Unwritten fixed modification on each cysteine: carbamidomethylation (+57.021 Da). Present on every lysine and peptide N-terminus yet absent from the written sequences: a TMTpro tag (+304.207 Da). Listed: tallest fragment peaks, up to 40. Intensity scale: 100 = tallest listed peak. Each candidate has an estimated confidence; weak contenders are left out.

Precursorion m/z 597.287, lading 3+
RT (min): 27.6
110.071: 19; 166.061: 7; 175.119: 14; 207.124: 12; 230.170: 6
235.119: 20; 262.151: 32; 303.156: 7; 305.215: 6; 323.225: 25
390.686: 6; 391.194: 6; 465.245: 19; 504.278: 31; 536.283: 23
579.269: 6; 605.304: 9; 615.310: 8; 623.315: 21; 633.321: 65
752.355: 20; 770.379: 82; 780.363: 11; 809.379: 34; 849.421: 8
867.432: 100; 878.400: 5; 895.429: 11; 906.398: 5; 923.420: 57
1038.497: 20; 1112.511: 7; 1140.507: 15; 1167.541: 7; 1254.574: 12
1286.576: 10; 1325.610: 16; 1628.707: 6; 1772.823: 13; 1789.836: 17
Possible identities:
#1 CASEGNPHELESR	almost certain
Mods: only the fixed ones | Backbone bonds with an ion: 12 of 12 | Order not shown by the fragments: none
Matched peaks: y1 = 175.119, y2 = 262.151, y3 = 391.194, y4 = 504.278, y5 = 633.321, y6 = 770.379, y7 = 867.432, y9 = 1038.497, y10 = 1167.541, y11 = 1254.574, y12 = 1325.610, b1 = 465.245, b2 = 536.283, b3 = 623.315, b4 = 752.355, b5 = 809.379, b6 = 923.420, b8++ = 579.269, b9 = 1286.576, y5-H2O = 615.310, y7-H2O = 849.421, b3-H2O = 605.304, b6-NH3 = 906.398, b8-NH3 = 1140.507, parent++ = 895.429, parent = 1789.836, PH-CO internal = 207.124, PH internal = 235.119, H immonium = 110.071, whole tag = 305.215

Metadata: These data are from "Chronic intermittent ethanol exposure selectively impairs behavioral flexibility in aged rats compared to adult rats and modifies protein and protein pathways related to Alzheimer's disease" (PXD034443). Organism(s): Rattus norvegicus. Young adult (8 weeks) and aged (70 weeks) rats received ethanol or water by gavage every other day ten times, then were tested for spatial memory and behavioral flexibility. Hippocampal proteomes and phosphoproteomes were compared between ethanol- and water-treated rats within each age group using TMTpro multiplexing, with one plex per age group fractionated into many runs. Sample details: material: hippocampus; time: young adult (8 weeks old at start); tmt mix: ethanol gavage and water gavage rats; fraction: 4. Digestion enzyme: trypsin. Data were collected on Q Exactive HF.